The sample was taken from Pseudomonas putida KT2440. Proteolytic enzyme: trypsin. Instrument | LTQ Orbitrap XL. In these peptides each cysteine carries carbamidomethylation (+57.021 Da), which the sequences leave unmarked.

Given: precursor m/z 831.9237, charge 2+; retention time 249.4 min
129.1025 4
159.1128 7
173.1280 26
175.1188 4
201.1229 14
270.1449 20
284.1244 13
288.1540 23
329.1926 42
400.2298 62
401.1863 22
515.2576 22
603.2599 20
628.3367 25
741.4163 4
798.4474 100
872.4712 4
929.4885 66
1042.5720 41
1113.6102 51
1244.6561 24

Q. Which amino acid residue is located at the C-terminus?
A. Arginine (R).

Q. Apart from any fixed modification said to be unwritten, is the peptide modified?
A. No, none to report.

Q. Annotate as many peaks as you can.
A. 175.1188 y1 +R; 329.1926 y3 +PG; 400.2298 y4 +A; 515.2576 y5 +D; 628.3367 y6 +I; 798.4474 y8 +GL; 929.4885 y9 +M; 1042.5720 y10 +L; 1113.6102 y11 +A; 1244.6561 y12 +M; 288.1540 b3 +SVT; 270.1449 b3-H2O; 401.1863 b4-H2O; 603.2599 b6-H2O; 159.1128 a2; 173.1280 internal-VT-CO; 201.1229 internal-VT; 284.1244 internal-DAP

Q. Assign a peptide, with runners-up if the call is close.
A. SVTMMALMGLIDAPGR - 0.99

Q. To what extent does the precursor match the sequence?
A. The calculated m/z is 831.9224, so the error is +1.5 ppm.

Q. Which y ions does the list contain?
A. y1, y3, y4, y5, y6, y8, y9, y10, y11 and y12.

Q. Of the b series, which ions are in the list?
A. b3.

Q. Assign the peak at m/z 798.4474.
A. The signal at m/z 798.4474 corresponds to y8, namely the last 8 residues (GLIDAPGR), charge 1+.